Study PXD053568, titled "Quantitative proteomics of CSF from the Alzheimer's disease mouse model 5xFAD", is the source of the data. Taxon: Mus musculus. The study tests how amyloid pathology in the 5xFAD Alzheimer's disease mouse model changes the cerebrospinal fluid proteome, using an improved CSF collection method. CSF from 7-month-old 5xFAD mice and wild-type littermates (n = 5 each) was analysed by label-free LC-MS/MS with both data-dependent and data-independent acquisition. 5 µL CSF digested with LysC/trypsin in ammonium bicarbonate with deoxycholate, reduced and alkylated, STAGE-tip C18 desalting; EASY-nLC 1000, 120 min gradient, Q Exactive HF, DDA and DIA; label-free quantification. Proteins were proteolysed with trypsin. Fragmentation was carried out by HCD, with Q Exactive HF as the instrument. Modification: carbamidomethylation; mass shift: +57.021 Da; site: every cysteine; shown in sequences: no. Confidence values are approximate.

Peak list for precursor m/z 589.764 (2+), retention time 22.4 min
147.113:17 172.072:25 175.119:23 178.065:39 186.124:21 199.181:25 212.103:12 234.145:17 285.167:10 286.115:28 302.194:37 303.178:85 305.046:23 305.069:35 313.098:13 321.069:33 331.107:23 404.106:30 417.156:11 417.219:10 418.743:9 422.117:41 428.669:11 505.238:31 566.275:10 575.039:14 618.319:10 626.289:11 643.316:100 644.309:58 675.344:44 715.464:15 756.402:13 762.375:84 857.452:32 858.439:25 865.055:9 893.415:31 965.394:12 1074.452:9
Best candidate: NGNMSGISDQR - high
Modifications: none
Formula: C44H75N17O19S
Calculated mass: 1177.5146 Da
Share of listed intensity explained: 35%
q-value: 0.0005
Taxon: Mus musculus
Order taken from the database: N1-G2, S8-D9
Peak assignments: 175.119 -> y1, 303.178 -> y2, 505.238 -> y4, 618.319 -> y5, 675.344 -> y6, 762.375 -> y7, 893.415 -> y8, 172.072 -> b2, 286.115 -> b3, 417.156 -> b4, 285.167 -> y2-H2O